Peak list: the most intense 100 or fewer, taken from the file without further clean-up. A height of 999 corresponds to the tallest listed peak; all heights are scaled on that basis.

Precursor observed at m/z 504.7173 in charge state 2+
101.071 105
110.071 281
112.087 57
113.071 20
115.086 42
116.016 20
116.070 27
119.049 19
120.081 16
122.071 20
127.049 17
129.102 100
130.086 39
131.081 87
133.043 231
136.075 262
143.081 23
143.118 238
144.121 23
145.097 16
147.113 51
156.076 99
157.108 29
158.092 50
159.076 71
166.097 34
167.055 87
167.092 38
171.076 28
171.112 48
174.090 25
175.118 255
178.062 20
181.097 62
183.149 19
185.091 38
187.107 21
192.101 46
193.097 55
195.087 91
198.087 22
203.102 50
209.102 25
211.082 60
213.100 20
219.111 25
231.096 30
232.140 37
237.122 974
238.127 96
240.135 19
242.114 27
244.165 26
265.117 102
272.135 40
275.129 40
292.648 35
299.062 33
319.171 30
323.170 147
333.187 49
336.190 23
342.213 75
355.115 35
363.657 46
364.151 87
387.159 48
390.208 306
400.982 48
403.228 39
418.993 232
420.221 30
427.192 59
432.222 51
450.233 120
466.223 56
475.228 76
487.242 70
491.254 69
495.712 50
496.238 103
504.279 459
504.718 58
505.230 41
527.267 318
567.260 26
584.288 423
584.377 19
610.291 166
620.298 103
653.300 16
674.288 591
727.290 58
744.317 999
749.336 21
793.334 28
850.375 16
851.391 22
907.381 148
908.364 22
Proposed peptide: TYC(cam)GHGTGR (confidence 99%)
Error: -4.2 ppm | Matched intensity: 54% | Bonds covered: 8 of 8 | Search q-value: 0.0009 | Protein match: Methionine aminopeptidase (DASC09_014940, A0AAV5QIE5) | Observed mass: 1007.420 Da | Residues whose order the peaks leave open: none
Marked peaks: 110.071 imm. H | 112.087 imm. R-NH3 | 131.081 internal GT-CO | 133.043 imm. C(cam) | 136.075 imm. Y | 157.108 y1-H2O | 158.092 y1-NH3 | 159.076 internal GT | 167.092 internal GH-CO | 175.118 y1 | 195.087 internal GH | 232.140 y2 | 237.122 a2 | 238.127 a2 iso1 | 265.117 b2 | 292.648 y6^2 | 333.187 y3 | 355.115 internal C(cam)GH | 363.657 y7-H2O^2 | 364.151 y7-NH3^2 | 390.208 y4 | 495.712 precursor-H2O^2 | 504.718 precursor^2 | 527.267 y5 | 567.260 y6-NH3 | 584.288 y6 | 727.290 y7-NH3 | 744.317 y7 | 907.381 y8

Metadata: The sample under study is from Saccharomycopsis capsularis. Cells scraped from YPD agar; Preomics iST lysis, LysC/trypsin digestion, optional iST column fractionation; C18 nanoLC (60 min for fractions, 180 min for whole lysate) on Q Exactive, DDA top-12 HCD. Conditions of this sample: strain: CBS7262; material: cells; time: vegetative growth, 3 days; medium: YPD agar. The protease here was trypsin. The data come from Q Exactive. Note that fragments of known charge are reported as if singly charged.